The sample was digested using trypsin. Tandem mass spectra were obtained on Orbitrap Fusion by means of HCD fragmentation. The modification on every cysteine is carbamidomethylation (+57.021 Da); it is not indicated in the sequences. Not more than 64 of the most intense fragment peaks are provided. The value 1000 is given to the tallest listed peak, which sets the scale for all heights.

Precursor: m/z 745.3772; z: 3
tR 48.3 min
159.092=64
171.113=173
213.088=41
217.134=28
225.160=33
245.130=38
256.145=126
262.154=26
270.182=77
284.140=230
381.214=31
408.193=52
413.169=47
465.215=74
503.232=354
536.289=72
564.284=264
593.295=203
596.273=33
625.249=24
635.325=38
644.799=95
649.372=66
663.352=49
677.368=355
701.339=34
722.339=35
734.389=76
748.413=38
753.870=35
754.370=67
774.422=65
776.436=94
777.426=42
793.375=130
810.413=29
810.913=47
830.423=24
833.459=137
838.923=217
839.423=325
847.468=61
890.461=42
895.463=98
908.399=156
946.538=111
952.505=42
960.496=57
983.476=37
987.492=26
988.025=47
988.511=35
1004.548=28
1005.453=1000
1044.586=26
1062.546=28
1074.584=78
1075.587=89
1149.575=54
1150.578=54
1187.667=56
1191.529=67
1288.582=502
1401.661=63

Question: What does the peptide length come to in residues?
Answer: Its length is 20 residues.

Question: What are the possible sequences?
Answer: AVVPFYGVIPWPDAEPDYAK 0.99

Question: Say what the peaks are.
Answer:
| m/z | ion |
|---|---|
| 159.092 | imm(W) |
| 171.113 | b2 |
| 213.088 | internal PD |
| 217.134 | internal PF-CO |
| 245.130 | internal PF |
| 256.145 | internal PW-CO |
| 270.182 | b3 |
| 284.140 | internal PW |
| 381.214 | y3 |
| 408.193 | internal PFY |
| 413.169 | internal PDAE |
| 465.215 | internal PFYG |
| 503.232 | y9++ |
| 564.284 | internal PFYGV |
| 593.295 | y5 |
| 596.273 | y10++ |
| 625.249 | internal PDAEPD |
| 644.799 | y11++ |
| 649.372 | a6 |
| 677.368 | b6 |
| 701.339 | y12++ |
| 722.339 | y6 |
| 734.389 | b7 |
| 793.375 | y7 |
| 833.459 | b8 |
| 908.399 | y8 |
| 946.538 | b9 |
| 1005.453 | y9 |
| 1191.529 | y10 |
| 1288.582 | y11 |
| 1401.661 | y12 |
Looks chimeric with: YKELQDIIAILGLDELSEEDKVTVSR [z=4] - y2 262.154, b7 890.461, y9 1062.546, b9 1074.584, y10 1149.575, b10 1187.667